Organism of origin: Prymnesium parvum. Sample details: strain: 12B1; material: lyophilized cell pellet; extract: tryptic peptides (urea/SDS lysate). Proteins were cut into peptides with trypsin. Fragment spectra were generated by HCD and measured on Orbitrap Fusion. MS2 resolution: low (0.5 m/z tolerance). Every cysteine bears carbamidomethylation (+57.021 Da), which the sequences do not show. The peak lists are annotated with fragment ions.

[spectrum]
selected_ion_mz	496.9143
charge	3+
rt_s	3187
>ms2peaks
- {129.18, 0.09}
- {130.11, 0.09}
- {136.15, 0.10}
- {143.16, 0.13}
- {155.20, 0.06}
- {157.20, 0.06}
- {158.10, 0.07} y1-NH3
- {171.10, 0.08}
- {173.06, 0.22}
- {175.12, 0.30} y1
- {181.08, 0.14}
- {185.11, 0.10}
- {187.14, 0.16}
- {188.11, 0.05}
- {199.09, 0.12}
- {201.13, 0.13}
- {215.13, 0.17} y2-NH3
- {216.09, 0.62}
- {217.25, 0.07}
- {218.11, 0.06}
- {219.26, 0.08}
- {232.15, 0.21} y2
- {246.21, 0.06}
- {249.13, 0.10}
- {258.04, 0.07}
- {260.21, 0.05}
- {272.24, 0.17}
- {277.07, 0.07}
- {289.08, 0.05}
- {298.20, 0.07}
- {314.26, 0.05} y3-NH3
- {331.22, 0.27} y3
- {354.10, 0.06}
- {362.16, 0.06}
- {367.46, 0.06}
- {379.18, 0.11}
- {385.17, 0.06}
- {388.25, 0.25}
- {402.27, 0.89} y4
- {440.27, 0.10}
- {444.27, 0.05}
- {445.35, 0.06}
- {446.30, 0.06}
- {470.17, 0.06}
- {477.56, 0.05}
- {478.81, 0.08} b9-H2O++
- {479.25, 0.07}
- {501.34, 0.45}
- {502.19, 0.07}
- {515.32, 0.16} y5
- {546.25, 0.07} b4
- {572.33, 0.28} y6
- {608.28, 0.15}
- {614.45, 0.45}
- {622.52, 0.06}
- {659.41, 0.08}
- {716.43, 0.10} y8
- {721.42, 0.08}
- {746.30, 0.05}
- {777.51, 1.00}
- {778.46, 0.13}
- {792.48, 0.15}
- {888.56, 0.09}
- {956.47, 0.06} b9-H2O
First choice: FCHTINGSGLAVGR
Conf.: 99%
Modifications: only the fixed ones | Precursor mass error: -6.2 ppm | Intensity explained: 28% | Bonds covered: 8 of 13 | Taxon: Prymnesium parvum | Observed mass: 1487.721 Da | Order not shown by the fragments: F1-T4, I5-N6, G7-S8